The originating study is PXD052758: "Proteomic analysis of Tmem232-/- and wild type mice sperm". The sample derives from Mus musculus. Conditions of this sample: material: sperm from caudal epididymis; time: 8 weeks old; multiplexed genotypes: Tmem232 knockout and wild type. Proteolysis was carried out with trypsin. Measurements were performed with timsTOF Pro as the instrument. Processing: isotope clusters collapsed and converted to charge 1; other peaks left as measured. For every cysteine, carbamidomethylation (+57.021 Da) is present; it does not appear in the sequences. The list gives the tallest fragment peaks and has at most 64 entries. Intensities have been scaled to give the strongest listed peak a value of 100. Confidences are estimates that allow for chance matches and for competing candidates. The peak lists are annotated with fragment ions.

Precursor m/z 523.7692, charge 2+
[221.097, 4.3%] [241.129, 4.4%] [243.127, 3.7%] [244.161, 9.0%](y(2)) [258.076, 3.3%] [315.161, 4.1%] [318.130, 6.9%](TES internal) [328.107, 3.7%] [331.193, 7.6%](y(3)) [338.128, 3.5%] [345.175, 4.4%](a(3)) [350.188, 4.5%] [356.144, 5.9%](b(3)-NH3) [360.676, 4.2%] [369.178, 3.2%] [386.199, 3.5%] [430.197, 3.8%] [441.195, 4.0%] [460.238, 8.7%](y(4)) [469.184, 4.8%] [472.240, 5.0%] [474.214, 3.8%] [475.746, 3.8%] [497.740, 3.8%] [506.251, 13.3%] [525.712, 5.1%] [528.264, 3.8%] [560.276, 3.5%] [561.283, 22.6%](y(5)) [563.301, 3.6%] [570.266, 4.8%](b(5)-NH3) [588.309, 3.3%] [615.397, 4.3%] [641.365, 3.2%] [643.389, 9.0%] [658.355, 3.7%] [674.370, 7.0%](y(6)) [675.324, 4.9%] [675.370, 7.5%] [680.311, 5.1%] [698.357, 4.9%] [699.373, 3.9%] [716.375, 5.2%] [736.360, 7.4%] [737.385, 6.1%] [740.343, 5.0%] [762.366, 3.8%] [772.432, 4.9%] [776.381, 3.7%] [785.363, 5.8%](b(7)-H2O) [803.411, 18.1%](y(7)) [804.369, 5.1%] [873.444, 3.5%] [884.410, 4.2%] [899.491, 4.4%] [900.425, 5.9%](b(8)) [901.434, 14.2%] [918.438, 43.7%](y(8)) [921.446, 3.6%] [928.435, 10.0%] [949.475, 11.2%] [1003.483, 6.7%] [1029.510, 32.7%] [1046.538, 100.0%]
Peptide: KDELTESPK
Estimated probability: 99%
Mods: none
Calculated monoisotopic mass: 1045.5292 Da
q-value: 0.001
Protein: SERPINE1 mRNA-binding protein 1 (Serbp1, Q9CY58)
Location: 228-236
Protein's organism: Mus musculus
Observed mass: 1045.524 Da
Peptide ends: one end was not made by the enzyme